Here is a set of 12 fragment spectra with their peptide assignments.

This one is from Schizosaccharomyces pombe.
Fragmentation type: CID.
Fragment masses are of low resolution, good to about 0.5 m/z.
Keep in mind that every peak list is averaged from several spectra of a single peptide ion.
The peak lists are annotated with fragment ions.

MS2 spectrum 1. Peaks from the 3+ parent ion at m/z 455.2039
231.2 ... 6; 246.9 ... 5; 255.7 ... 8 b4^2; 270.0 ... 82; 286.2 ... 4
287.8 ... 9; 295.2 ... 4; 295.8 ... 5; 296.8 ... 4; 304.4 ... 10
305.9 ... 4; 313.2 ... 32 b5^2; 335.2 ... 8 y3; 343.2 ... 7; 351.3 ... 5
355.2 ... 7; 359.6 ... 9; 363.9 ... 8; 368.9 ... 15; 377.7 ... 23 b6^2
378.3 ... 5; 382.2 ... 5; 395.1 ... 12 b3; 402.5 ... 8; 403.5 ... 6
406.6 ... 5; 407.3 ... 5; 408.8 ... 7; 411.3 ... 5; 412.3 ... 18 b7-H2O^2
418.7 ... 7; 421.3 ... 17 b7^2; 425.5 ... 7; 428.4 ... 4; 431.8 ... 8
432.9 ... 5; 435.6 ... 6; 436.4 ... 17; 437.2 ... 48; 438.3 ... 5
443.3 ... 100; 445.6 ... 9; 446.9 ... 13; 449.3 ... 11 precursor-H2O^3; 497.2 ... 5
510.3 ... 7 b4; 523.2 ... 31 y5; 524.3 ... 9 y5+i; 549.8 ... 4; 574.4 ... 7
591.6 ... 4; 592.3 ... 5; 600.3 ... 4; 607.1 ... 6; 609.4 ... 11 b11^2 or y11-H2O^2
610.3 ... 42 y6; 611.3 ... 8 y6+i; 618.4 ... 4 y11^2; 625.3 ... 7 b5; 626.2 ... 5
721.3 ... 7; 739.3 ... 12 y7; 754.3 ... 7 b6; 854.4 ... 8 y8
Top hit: KHEDDESSTSTK (prob. 0.99)
Cleavages seen: 7 of 11
Species: Schizosaccharomyces pombe

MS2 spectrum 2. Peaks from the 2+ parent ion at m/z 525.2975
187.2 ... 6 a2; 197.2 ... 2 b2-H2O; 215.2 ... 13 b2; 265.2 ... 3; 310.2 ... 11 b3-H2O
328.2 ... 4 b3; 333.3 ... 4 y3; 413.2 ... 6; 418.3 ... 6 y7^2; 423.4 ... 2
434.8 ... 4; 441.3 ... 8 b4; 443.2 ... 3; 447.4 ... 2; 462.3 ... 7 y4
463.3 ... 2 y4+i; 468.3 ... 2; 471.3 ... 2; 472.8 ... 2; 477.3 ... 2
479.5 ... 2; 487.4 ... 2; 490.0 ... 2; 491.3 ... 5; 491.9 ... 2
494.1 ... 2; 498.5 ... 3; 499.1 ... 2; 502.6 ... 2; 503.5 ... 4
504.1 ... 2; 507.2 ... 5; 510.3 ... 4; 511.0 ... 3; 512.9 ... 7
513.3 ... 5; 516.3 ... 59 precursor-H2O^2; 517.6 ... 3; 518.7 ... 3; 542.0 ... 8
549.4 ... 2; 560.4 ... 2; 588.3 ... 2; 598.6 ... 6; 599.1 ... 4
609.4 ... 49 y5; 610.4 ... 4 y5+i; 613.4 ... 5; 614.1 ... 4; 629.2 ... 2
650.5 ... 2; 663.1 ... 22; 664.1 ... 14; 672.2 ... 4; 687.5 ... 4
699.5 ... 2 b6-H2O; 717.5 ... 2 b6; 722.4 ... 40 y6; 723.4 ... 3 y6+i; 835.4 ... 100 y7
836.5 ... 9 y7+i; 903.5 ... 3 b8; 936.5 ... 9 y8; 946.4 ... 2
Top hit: ITLIFEGEK (prob. 0.99)
Cleavages seen: 7 of 8
Species: Schizosaccharomyces pombe

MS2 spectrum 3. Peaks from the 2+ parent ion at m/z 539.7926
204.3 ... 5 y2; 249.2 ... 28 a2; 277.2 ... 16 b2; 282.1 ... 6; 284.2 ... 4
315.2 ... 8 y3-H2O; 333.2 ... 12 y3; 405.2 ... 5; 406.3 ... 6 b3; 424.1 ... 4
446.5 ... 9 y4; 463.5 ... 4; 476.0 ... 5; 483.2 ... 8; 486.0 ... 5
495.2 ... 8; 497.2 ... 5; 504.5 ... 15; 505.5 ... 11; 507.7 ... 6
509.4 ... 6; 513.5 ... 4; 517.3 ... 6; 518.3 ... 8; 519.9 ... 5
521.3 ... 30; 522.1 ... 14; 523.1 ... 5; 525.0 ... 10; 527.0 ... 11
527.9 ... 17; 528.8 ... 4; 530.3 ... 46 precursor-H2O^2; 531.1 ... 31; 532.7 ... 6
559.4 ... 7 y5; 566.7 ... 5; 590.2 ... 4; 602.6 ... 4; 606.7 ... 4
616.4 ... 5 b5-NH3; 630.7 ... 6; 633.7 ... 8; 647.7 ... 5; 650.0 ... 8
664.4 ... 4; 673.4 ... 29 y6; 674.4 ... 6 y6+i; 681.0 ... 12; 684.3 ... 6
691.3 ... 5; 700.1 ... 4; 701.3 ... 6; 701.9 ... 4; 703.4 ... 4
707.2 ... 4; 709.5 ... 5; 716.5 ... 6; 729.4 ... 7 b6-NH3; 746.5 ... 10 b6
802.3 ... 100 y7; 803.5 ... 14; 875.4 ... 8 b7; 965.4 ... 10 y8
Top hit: LYENILEGK (prob. 0.99)
Cleavages seen: 7 of 8
Species: Schizosaccharomyces pombe

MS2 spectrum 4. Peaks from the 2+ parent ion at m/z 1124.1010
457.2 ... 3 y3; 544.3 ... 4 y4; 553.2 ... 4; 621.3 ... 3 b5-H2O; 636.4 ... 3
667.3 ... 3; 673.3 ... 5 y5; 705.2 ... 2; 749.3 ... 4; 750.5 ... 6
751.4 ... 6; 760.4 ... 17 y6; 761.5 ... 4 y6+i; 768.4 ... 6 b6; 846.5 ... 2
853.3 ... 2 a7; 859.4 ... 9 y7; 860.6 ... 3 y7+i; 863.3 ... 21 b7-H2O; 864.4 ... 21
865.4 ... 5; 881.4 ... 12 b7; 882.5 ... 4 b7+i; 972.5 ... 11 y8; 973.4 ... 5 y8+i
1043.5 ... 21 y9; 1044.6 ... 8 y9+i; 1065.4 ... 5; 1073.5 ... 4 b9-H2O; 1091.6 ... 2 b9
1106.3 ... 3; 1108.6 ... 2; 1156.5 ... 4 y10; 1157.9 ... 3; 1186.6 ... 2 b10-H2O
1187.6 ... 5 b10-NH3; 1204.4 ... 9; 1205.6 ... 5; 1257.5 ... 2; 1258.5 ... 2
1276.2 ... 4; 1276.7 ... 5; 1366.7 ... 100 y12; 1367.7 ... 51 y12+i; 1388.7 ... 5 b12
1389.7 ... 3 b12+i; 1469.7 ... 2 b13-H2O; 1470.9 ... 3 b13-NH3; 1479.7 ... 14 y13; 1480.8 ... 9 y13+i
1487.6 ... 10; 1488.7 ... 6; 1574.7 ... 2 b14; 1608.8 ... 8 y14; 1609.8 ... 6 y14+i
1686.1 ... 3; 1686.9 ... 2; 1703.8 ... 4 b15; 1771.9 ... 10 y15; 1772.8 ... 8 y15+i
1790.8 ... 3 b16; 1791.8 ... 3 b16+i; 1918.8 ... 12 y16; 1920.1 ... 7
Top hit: NTIFYEIPLLALVSESYFK (prob. 0.99)
Cleavages seen: 13 of 18
Species: Schizosaccharomyces pombe

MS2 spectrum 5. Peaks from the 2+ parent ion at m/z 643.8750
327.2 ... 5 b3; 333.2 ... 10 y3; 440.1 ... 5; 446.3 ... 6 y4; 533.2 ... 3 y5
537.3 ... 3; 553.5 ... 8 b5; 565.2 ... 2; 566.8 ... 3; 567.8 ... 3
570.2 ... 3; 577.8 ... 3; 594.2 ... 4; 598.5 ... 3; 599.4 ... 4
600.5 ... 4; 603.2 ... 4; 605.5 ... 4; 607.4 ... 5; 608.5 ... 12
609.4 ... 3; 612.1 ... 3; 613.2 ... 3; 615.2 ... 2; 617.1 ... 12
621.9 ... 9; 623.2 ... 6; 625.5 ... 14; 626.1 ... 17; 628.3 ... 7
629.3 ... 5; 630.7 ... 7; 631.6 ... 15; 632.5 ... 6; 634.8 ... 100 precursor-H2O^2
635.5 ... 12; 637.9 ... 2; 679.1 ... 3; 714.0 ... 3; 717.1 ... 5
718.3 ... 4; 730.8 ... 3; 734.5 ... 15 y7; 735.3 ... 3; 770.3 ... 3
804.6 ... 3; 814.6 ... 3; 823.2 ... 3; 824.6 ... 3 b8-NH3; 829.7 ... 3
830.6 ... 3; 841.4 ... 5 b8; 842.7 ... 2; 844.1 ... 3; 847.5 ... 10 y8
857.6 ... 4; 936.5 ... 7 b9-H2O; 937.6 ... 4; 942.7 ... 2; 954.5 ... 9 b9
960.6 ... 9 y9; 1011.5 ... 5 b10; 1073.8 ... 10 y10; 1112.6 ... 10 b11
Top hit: NVILLSNSIGTR (prob. 0.99)
Cleavages seen: 9 of 11
Species: Schizosaccharomyces pombe

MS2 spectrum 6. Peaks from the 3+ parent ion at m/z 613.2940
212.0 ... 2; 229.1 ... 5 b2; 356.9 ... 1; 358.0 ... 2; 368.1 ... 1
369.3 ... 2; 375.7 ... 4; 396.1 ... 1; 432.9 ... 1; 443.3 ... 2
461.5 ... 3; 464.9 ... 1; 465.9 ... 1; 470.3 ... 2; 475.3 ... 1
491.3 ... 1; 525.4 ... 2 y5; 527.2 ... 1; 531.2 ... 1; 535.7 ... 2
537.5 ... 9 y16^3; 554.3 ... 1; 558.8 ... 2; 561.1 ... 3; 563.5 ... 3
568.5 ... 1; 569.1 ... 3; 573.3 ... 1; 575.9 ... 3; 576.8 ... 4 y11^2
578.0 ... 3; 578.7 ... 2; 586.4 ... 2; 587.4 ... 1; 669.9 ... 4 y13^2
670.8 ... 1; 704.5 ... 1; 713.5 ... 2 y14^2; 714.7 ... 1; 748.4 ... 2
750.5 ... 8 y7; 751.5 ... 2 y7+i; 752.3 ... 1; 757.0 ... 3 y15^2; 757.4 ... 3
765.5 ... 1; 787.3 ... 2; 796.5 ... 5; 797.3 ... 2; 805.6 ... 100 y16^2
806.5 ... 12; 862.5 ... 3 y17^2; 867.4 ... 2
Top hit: NNPSSGESTTLPQPSHGK (prob. 0.90)
Cleavages seen: 8 of 17
Species: Schizosaccharomyces pombe

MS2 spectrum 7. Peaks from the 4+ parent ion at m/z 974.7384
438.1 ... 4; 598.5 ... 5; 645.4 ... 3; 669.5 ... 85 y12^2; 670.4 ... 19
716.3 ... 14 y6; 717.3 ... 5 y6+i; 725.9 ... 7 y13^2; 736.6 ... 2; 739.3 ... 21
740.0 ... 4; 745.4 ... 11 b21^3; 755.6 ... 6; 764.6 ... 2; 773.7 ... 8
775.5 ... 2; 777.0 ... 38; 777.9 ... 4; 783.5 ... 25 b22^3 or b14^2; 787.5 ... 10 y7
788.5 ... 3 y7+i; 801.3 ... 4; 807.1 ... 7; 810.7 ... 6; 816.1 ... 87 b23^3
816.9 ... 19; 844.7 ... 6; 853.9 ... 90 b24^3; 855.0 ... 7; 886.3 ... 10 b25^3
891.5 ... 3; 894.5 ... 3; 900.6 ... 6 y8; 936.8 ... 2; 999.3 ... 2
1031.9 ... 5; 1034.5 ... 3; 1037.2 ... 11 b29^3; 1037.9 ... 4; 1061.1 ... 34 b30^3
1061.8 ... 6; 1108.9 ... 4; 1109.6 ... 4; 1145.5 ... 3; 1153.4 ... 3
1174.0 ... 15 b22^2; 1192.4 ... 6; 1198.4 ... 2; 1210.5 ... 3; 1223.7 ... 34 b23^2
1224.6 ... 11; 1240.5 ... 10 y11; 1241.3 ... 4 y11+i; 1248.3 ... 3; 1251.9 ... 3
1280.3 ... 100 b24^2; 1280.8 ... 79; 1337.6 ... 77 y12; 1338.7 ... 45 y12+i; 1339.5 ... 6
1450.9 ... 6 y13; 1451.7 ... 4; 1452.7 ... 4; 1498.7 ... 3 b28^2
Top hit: M[Oxidation]VM[Oxidation]HVISEHVENAGVHSGDATLVLPPQDLAPTTIER (prob. 0.90)
Cleavages seen: 8 of 35
Species: Schizosaccharomyces pombe

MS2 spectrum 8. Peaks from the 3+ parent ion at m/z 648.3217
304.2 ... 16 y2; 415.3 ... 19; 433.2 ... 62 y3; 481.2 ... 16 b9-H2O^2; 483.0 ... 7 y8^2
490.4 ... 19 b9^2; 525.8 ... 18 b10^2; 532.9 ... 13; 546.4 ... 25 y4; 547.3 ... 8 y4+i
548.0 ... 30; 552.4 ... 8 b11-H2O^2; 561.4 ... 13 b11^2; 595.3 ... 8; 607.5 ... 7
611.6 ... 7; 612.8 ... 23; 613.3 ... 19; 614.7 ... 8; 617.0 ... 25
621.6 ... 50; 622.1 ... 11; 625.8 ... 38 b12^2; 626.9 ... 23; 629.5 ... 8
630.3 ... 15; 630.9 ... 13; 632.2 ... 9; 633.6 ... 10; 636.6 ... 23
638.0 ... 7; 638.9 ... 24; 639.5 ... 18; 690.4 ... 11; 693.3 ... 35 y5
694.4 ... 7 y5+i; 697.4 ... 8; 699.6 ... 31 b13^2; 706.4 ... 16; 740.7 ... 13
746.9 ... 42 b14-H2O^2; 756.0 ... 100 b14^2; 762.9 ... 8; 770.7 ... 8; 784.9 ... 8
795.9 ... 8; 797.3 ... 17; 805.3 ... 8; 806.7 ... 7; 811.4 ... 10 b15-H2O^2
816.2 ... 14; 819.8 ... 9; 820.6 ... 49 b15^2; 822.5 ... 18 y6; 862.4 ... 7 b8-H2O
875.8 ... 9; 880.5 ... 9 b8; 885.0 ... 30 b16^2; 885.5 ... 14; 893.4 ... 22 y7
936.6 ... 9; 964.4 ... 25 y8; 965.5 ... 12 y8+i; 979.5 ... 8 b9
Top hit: LHQDAVDTVAAEFLEER (prob. 0.99)
Cleavages seen: 9 of 16
Species: Schizosaccharomyces pombe

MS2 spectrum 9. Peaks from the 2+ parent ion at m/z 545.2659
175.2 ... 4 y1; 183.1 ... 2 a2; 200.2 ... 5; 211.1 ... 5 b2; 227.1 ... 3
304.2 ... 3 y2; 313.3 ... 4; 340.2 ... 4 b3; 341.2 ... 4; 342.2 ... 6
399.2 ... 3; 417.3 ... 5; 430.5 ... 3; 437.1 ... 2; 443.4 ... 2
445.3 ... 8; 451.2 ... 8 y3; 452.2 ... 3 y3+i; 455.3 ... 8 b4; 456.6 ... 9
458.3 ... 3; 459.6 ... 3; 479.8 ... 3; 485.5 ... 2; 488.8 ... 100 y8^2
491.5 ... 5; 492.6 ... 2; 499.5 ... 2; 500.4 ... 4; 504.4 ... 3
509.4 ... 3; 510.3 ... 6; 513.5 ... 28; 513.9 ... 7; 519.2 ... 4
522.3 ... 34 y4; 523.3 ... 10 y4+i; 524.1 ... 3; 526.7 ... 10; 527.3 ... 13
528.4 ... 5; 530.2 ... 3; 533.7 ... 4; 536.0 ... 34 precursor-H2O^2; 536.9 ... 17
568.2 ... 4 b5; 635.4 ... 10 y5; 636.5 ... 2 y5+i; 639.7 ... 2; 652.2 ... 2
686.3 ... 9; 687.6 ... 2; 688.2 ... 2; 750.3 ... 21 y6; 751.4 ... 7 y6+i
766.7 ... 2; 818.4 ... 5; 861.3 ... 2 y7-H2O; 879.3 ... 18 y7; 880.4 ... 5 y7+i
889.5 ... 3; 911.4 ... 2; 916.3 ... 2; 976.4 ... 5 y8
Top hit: LPEDIAM[Oxidation]ER (prob. 0.99)
Cleavages seen: 8 of 8
Species: Schizosaccharomyces pombe

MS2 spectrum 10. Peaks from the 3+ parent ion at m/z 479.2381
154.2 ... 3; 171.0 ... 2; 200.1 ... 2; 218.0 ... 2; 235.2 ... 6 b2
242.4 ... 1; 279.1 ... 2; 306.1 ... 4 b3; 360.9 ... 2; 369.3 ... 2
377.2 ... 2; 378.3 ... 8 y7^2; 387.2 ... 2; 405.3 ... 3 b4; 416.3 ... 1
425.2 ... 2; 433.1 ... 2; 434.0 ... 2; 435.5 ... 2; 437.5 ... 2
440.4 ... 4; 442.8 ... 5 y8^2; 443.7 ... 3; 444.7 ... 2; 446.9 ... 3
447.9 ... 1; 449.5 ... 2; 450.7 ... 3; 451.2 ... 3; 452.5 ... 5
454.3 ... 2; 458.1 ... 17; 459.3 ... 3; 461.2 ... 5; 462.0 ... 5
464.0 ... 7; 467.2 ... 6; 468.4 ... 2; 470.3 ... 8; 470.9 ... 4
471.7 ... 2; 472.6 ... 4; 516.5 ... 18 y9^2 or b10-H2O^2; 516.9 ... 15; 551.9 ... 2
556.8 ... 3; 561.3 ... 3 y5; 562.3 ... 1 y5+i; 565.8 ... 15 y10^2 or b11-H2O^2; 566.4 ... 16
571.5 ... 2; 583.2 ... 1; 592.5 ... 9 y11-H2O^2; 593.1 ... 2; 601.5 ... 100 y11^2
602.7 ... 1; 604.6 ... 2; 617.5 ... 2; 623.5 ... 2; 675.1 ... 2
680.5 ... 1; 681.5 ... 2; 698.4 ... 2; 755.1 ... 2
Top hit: SM[Oxidation]AVFEGHSSVIR (prob. 0.99)
Cleavages seen: 6 of 12
Species: Schizosaccharomyces pombe

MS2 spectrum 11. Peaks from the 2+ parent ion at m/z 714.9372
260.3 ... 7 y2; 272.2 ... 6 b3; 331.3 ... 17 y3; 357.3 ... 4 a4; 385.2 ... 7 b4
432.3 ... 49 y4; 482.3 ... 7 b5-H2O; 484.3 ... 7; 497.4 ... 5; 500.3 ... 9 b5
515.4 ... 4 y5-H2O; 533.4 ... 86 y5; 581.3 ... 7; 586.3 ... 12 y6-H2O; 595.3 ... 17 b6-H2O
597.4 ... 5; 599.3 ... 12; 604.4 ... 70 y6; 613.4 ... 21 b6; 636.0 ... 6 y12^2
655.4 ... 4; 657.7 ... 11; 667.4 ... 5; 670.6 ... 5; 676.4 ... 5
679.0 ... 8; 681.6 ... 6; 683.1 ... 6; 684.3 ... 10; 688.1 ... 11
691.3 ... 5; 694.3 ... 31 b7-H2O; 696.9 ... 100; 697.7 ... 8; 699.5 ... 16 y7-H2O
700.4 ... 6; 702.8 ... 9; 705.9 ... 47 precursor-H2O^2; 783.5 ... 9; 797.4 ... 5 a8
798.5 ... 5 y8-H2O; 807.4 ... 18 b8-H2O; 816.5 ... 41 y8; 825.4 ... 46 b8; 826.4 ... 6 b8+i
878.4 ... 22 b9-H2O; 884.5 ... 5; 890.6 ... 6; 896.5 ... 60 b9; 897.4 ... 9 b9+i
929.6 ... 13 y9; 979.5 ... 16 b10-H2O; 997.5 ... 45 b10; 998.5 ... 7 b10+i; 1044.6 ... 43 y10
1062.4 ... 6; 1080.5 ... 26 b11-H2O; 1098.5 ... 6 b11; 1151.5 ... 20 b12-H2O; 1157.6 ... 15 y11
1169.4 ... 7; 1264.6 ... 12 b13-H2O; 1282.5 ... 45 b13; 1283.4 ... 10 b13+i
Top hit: SALIDLVIATTALK (prob. 0.99)
Cleavages seen: 11 of 13
Species: Schizosaccharomyces pombe

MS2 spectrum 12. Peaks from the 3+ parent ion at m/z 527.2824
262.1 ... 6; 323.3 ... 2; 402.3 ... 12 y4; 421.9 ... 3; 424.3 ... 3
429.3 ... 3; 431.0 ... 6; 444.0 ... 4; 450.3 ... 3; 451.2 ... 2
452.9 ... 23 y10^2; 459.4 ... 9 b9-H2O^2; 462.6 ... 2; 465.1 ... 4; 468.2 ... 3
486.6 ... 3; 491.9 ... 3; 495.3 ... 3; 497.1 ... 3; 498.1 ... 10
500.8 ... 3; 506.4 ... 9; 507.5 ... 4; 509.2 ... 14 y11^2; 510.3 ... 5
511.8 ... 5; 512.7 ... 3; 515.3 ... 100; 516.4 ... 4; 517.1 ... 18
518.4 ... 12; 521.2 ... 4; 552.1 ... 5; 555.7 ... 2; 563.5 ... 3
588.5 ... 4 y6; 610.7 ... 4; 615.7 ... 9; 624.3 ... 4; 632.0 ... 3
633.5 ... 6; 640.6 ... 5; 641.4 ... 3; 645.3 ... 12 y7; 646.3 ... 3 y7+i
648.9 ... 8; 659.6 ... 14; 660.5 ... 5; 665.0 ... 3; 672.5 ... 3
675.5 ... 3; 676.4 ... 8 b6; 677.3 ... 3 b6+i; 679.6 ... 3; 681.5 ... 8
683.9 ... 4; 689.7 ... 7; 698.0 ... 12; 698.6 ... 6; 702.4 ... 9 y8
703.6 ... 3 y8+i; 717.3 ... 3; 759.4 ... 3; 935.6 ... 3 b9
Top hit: SNIFTITTGGGEALAK (prob. 0.99)
Cleavages seen: 6 of 15
Species: Schizosaccharomyces pombe